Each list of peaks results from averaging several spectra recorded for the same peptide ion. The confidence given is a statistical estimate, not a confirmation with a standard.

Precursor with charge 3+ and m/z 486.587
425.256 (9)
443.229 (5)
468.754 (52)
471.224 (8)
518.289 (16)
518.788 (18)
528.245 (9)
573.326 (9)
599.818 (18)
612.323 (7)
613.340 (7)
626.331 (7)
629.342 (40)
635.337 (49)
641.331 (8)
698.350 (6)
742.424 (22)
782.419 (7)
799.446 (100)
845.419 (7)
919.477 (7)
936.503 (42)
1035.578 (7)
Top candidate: GMAYVHGLGFIHR - 0.99
Modifications: none
Bonds covered: 8 of 12
Labelled peaks: 425.26 y3, 629.34 y5, 742.42 y6, 799.45 y7, 936.50 y8, 468.75 y8++, 1035.58 y9, 518.29 y9++, 599.82 y10++, 635.34 y11++, 612.32 y5-NH3, 782.42 y7-NH3, 919.48 y8-NH3, 471.22 internal AYVH, 518.79 y9++ isotope

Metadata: The sample derives from Zea mays. Fragmentation used: CID.